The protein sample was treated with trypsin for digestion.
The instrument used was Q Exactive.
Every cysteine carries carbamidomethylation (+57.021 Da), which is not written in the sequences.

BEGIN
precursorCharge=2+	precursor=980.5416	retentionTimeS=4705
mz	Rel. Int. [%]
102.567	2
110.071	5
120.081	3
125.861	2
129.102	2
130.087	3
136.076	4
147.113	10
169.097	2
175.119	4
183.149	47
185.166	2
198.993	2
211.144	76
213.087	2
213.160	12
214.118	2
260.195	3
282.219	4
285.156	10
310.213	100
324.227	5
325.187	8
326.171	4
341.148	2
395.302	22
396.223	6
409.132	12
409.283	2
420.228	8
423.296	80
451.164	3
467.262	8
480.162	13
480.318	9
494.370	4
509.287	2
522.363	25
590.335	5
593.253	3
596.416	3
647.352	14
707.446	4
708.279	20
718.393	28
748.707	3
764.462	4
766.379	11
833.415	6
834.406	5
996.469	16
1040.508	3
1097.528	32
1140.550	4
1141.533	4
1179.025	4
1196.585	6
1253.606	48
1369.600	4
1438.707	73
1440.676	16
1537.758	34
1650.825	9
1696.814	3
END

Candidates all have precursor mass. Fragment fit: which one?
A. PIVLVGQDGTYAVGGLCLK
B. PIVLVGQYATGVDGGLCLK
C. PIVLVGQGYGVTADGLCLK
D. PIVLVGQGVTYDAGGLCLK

D
A count of matched b and y ions gives 14 for A, 14 for B, 15 for C and 20 for D.

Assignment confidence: 0.90
Labelled peaks: 129.102 [y1-18] | 130.087 [y1-17] | 136.076 [immonium Y] | 147.113 [y1] | 183.149 [a2] | 185.166 [internal-IV-28] | 211.144 [b2] | 213.160 [internal-IV] | 260.195 [y2] | 282.219 [a3] | 285.156 [internal-VGQ] | 310.213 [b3] | 395.302 [a4] | 420.228 [y3] | 423.296 [b4] | 494.370 [a5] | 522.363 [b5] | 590.335 [y5] | 647.352 [y6] | 707.446 [b7] | 718.393 [y7] | 764.462 [b8] | 833.415 [y8] | 996.469 [y9] | 1097.528 [y10] | 1196.585 [y11] | 1253.606 [y12] | 1438.707 [y14] | 1537.758 [y15] | 1650.825 [y16]